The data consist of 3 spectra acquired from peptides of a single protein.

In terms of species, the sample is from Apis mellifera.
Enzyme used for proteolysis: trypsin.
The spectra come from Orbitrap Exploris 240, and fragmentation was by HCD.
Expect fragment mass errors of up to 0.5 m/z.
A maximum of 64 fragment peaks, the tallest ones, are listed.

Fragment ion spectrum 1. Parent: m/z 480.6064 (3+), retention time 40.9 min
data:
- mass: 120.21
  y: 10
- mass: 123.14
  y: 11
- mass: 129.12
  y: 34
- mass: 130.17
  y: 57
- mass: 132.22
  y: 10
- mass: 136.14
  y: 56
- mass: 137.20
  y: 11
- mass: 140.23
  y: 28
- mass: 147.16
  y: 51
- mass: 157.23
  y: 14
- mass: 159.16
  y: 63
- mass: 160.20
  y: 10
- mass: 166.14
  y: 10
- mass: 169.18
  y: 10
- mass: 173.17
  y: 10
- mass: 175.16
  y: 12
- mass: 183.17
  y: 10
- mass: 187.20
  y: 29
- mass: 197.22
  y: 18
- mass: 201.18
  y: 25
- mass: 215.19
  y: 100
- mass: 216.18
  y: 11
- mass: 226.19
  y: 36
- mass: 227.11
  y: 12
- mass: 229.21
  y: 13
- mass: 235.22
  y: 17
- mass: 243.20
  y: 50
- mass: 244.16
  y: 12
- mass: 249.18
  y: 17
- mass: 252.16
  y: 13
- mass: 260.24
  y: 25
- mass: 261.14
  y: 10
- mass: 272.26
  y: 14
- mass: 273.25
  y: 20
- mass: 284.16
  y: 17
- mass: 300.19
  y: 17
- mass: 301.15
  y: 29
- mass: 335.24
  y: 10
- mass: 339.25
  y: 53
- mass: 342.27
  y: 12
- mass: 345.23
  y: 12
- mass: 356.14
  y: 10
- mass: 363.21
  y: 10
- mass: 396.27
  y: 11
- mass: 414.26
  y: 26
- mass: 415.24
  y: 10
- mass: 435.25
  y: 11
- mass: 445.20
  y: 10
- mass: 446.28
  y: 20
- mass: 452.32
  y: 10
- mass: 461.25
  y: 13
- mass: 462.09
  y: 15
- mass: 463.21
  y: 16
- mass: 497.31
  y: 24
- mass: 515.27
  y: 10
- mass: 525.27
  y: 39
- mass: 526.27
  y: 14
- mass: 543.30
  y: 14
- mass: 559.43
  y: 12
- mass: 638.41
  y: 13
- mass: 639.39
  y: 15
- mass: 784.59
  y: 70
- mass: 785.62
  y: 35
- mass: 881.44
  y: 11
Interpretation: IELYHPQLWIK
Chance of being right: 99%
Fragment matches: 129.12 [y1-18], 130.17 [y1-17], 136.14 [imm Y], 147.16 [y1], 159.16 [imm W], 215.19 [a2], 243.20 [b2], 260.24 [y2], 446.28 [y3], 461.25 [y7^2], 559.43 [y4], 638.41 [b5-18 or b10-18^2], 784.59 [y6], 785.62 [y6 13C], 881.44 [b7]

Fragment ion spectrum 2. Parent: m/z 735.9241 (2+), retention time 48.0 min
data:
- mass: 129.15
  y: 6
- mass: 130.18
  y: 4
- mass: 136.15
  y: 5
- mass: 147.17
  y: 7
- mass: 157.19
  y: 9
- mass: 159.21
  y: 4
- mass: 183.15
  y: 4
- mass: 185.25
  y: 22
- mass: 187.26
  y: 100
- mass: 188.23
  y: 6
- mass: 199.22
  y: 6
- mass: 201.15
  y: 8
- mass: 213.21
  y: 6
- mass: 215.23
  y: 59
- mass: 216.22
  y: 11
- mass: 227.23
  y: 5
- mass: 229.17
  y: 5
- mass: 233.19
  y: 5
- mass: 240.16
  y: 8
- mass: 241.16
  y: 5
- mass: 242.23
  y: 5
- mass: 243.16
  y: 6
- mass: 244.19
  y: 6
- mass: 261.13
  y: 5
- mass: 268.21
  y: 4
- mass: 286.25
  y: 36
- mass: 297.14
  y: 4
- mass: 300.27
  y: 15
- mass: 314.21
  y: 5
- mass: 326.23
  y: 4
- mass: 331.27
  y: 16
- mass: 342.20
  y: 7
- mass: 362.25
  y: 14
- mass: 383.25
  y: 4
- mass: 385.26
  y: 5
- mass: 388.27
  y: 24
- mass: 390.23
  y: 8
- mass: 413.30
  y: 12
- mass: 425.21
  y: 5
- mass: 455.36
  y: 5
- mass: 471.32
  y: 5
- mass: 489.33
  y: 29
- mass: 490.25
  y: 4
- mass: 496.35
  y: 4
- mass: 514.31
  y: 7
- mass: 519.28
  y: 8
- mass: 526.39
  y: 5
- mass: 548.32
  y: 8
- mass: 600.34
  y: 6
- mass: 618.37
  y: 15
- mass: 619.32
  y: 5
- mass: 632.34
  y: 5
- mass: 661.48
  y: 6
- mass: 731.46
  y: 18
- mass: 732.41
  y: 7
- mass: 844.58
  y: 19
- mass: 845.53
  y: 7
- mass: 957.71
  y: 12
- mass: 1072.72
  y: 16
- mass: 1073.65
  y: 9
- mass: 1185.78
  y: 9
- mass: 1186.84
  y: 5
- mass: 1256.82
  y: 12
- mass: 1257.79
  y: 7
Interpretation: TLALDIILETGPSK
Chance of being right: 99%
Fragment matches: 129.15 [y1-18], 147.17 [y1], 187.26 [a2], 215.23 [b2], 268.21 [b3-18], 286.25 [b3], 314.21 [y3-17], 331.27 [y3], 388.27 [y4], 471.32 [y5-18], 489.33 [y5], 490.25 [y5 13C], 496.35 [b5-18], 514.31 [b5], 600.34 [y6-18], 618.37 [y6], 619.32 [y6 13C], 731.46 [y7], 732.41 [y7 13C], 844.58 [y8], 845.53 [y8 13C], 957.71 [y9], 1072.72 [y10], 1073.65 [y10 13C], 1185.78 [y11], 1186.84 [y11 13C], 1256.82 [y12], 1257.79 [y12 13C]

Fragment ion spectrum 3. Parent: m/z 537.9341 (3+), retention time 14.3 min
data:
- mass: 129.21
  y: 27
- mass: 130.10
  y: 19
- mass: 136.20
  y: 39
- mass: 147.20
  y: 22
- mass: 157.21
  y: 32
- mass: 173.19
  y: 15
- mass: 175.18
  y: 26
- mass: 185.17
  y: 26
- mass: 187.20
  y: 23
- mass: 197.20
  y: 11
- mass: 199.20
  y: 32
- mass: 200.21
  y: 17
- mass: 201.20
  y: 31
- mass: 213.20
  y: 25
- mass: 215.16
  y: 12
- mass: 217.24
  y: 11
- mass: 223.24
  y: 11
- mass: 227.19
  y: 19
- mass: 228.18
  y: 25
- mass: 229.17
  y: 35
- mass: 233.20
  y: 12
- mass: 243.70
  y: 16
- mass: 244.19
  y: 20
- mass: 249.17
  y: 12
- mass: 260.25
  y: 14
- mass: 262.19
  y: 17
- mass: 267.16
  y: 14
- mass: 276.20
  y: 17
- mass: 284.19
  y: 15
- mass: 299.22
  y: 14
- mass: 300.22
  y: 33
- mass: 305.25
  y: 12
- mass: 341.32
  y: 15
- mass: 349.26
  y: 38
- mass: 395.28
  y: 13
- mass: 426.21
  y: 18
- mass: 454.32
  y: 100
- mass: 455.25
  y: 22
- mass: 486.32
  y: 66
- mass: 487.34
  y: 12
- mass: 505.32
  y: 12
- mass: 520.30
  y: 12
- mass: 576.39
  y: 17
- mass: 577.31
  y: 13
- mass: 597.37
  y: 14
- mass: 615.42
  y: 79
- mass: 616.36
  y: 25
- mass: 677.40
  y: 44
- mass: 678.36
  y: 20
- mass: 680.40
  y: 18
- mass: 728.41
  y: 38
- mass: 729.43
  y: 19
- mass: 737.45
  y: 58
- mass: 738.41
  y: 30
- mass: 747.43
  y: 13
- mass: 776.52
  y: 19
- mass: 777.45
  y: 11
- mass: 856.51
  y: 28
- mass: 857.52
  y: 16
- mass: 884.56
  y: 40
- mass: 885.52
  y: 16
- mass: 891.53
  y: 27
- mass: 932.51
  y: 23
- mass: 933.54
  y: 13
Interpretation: RAPEPEGFIEHSSR
Chance of being right: 99%
Fragment matches: 129.21 [a1], 157.21 [y1-18], 175.18 [y1], 228.18 [b2], 243.70 [y4^2], 262.19 [y2], 276.20 [b5^2], 349.26 [y3], 454.32 [b4], 455.25 [b4 13C], 486.32 [y4], 487.34 [y4 13C], 597.37 [y5-18], 615.42 [y5], 616.36 [y5 13C], 680.40 [b6], 728.41 [y6], 729.43 [y6 13C], 737.45 [b7], 738.41 [b7 13C], 884.56 [b8], 885.52 [b8 13C], 932.51 [y8], 933.54 [y8 13C]

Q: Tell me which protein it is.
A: Microsomal triglyceride transfer protein large subunit (551250, A0A7M7R9P8).

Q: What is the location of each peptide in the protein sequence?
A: IELYHPQLWIK (94-104), RAPEPEGFIEHSSR (107-120), TLALDIILETGPSK (547-560).

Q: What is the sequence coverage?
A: Coverage = 39/894 residues = 4%.